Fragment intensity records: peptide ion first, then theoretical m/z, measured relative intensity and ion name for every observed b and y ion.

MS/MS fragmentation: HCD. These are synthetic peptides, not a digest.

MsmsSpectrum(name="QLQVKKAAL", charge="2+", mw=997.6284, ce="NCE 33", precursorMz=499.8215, mass=np.array([132.102, 203.139, 242.150, 274.176, 315.221, 370.208, 379.250, 398.756, 402.271, 434.274, 435.792, 469.277, 530.366, 597.372, 629.434, 725.467, 757.493, 796.504, 867.541, 870.577]), rel=np.array([55, 60, 60, 8, 5, 22, 18, 5, 78, 45, 38, 6, 100, 8, 66, 3, 57, 6, 5, 8]), ann=["y1", "y2", "b2", "y3", "y6^2", "b3", "y7^2", "b7^2", "y4", "b8^2", "y8^2", "b4", "y5", "b5", "y6", "b6", "y7", "b7", "b8", "y8"])

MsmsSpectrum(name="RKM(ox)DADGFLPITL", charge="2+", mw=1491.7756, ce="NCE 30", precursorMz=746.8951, mass=np.array([132.102, 233.150, 346.234, 367.169, 443.286, 469.213, 525.755, 547.266, 556.370, 574.282, 618.303, 630.824, 681.348, 733.330, 790.351, 937.420, 1050.504, 1147.556, 1260.641]), rel=np.array([8, 63, 4, 2, 81, 13, 25, 7, 5, 65, 2, 19, 7, 15, 2, 18, 100, 1, 10]), ann=["y1", "y2", "y3", "b6^2", "y4", "b8^2", "b9^2", "b4", "y5", "b10^2", "b5", "b11^2", "b12^2", "b6", "b7", "b8", "b9", "b10", "b11"])

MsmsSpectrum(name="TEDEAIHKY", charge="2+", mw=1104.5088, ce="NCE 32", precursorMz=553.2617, mass=np.array([182.081, 231.098, 310.176, 346.124, 438.217, 447.235, 462.725, 502.738, 546.204, 560.319, 631.356, 760.399, 796.347, 875.426, 924.442, 1004.468]), rel=np.array([17, 64, 29, 20, 8, 44, 4, 5, 9, 12, 19, 20, 8, 100, 8, 10]), ann=["y1", "b2", "y2", "b3", "y7^2", "y3", "b8^2", "y8^2", "b5", "y4", "y5", "y6", "b7", "y7", "b8", "y8"])

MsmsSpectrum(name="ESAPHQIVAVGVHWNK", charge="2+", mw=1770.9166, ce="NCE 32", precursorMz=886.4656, mass=np.array([147.113, 217.082, 261.156, 288.119, 447.235, 467.243, 522.231, 584.294, 650.289, 663.352, 683.362, 694.383, 740.384, 742.910, 756.391, 763.373, 778.428, 813.413, 821.944, 839.452, 862.442, 910.489, 933.479, 1009.558, 1032.547, 1089.569, 1122.642, 1188.637, 1250.700, 1325.696, 1387.759, 1484.812]), rel=np.array([13, 3, 47, 4, 83, 4, 34, 90, 66, 42, 6, 41, 76, 100, 8, 50, 11, 19, 12, 33, 43, 74, 32, 84, 39, 38, 81, 42, 53, 20, 27, 8]), ann=["y1", "b2", "y2", "b3", "y3", "b9^2", "b5", "y4", "b6", "b13^2", "y5", "y12^2", "y6", "y13^2", "b14^2", "b7", "y14^2", "b15^2", "y15^2", "y7", "b8", "y8", "b9", "y9", "b10", "b11", "y10", "b12", "y11", "b13", "y12", "y13"])